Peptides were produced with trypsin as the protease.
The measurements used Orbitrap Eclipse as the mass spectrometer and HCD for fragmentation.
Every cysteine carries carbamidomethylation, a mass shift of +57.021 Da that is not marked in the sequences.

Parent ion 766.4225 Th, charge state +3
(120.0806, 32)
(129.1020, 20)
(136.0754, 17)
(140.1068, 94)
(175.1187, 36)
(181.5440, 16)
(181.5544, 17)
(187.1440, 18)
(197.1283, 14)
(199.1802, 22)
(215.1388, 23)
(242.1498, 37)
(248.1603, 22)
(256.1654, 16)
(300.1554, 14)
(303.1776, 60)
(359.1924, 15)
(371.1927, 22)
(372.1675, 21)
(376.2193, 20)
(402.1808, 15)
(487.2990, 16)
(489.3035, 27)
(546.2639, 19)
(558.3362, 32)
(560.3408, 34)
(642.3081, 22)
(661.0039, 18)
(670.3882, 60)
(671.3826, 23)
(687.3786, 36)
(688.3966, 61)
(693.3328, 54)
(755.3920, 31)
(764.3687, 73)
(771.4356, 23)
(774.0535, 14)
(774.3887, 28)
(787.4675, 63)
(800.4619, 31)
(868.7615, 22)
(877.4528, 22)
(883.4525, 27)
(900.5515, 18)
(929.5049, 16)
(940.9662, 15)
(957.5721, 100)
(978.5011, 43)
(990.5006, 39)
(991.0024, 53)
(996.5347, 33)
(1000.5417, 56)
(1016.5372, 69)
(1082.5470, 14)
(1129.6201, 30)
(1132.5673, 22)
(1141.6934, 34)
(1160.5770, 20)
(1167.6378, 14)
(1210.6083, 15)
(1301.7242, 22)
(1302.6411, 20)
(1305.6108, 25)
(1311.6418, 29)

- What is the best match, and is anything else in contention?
    AALQEELQLCK(prop)GLVQALQTK [very likely]

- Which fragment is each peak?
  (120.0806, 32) n/a
(129.1020, 20) y1-H2O
(136.0754, 17) n/a
(140.1068, 94) n/a
(175.1187, 36) n/a
(181.5440, 16) n/a
(181.5544, 17) n/a
(187.1440, 18) n/a
(197.1283, 14) n/a
(199.1802, 22) n/a
(215.1388, 23) n/a
(242.1498, 37) n/a
(248.1603, 22) y2
(256.1654, 16) b3
(300.1554, 14) n/a
(303.1776, 60) n/a
(359.1924, 15) y3-NH3
(371.1927, 22) internal-LQE
(372.1675, 21) n/a
(376.2193, 20) y3
(402.1808, 15) internal-QLC
(487.2990, 16) n/a
(489.3035, 27) y4
(546.2639, 19) n/a
(558.3362, 32) n/a
(560.3408, 34) y5
(642.3081, 22) b6
(661.0039, 18) n/a
(670.3882, 60) y6-H2O
(671.3826, 23) n/a
(687.3786, 36) n/a
(688.3966, 61) y6
(693.3328, 54) n/a
(755.3920, 31) b7
(764.3687, 73) n/a
(771.4356, 23) n/a
(774.0535, 14) n/a
(774.3887, 28) n/a
(787.4675, 63) y7
(800.4619, 31) n/a
(868.7615, 22) n/a
(877.4528, 22) n/a
(883.4525, 27) b8
(900.5515, 18) y8
(929.5049, 16) n/a
(940.9662, 15) n/a
(957.5721, 100) y9
(978.5011, 43) n/a
(990.5006, 39) n/a
(991.0024, 53) n/a
(996.5347, 33) b9
(1000.5417, 56) n/a
(1016.5372, 69) n/a
(1082.5470, 14) n/a
(1129.6201, 30) n/a
(1132.5673, 22) n/a
(1141.6934, 34) y10
(1160.5770, 20) n/a
(1167.6378, 14) n/a
(1210.6083, 15) n/a
(1301.7242, 22) y11
(1302.6411, 20) n/a
(1305.6108, 25) n/a
(1311.6418, 29) n/a

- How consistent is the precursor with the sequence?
  The m/z calculates to 766.4226, so the error is -0.2 ppm.

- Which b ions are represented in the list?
  b3, b6, b7, b8 and b9.

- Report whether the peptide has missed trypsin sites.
  There are none.

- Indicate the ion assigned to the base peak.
  The annotation at m/z 957.5721 is y9, which stands for the last 9 residues (GLVQALQTK), charge 1+.